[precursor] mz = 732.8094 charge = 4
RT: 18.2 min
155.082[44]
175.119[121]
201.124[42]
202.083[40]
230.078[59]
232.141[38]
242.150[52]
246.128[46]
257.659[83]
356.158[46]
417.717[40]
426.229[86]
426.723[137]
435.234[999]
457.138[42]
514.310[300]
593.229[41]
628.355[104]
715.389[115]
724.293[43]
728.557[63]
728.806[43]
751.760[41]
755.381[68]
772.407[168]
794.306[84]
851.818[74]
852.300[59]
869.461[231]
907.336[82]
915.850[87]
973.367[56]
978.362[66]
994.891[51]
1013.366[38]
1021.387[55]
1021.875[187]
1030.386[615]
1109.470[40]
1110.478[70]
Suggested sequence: NDQDTWDYTNPNLSGQGDPGSNPNKR, carrying a potassium ion in place of a proton (+37.956 Da) at an undetermined site [0.40] or anything else [0.60]
Fragment ions: 155.08 = int(PG), 175.12 = y1+, 201.12 = int(LS), 202.08 = a2+, 230.08 = b2+, 257.66 = y4++, 356.16 = int(PGSN), 426.23 = y8-H2O++, 426.72 = y8-NH3++, 435.23 = y8++, 514.31 = y4+, 628.36 = y5+, 715.39 = y6+, 728.56 = prec-NH3++++, 728.81 = prec-NH3++++ isotope, 755.38 = y7-NH3+, 772.41 = y7+, 869.46 = y8+

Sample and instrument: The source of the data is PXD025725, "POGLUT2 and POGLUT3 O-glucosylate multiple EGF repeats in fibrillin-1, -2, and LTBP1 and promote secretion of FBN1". Organism(s): Homo sapiens. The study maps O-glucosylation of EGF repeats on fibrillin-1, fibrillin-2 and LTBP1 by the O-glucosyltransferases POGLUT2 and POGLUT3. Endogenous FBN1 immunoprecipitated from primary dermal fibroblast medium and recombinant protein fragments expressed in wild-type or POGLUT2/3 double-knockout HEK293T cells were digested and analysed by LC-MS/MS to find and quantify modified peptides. Sample conditions: strain: HEK293T; material: recombinant protein purified from conditioned medium; genotype: wild type; protein: FBN1 N-terminal fragment. The proteins had been digested by trypsin. The mass spectrometer used was Q Exactive, with HCD as the fragmentation method.